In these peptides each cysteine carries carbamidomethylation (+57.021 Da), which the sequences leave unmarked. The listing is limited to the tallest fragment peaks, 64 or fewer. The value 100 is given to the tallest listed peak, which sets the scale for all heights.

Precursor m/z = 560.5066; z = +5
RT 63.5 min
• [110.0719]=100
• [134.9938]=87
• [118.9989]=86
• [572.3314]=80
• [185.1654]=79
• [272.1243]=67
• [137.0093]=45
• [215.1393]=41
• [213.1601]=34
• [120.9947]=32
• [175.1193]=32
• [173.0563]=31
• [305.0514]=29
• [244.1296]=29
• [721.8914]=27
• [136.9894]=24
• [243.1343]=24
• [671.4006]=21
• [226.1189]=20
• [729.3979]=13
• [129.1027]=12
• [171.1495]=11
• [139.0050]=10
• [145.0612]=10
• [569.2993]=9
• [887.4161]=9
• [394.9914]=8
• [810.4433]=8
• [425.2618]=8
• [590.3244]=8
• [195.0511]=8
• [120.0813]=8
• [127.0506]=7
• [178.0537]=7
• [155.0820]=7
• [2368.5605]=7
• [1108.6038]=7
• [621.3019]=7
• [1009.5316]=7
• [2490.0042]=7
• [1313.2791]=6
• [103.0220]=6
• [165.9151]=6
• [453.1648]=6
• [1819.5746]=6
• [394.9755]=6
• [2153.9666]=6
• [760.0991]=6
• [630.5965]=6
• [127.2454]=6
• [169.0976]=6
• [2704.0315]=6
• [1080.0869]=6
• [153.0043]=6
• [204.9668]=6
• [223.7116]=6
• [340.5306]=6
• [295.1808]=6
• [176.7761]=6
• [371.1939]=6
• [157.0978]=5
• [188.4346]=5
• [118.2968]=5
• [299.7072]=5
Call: DGVVLEPFRLEHNLAVSNHVFHLR (90%)
Mods: none
Theoretical neutral mass: 2797.4776 Da
Intensity explained: 35%
Neutral mass: 2797.497 Da
Residues the ladder does not order: D1-G2, L5-E6, P7-L14, S17-H19, H22-L23
What each peak is:
mz,ion
175.1193,y1
425.2618,y3
572.3314,y4
671.4006,y5
1009.5316,y8
1108.6038,y9
590.3244,y10++
729.3979,y18+++
173.0563,b2
272.1243,b3
371.1939,b4
145.0612,a2
244.1296,a3
110.0719,immonium H
120.0813,immonium F

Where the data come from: The sample was taken from Homo sapiens. Sample conditions: strain: U2OS; material: cells; method: Q Exactive HF; fraction: F3. Proteins were proteolysed with trypsin. The experiment used HCD for fragmentation.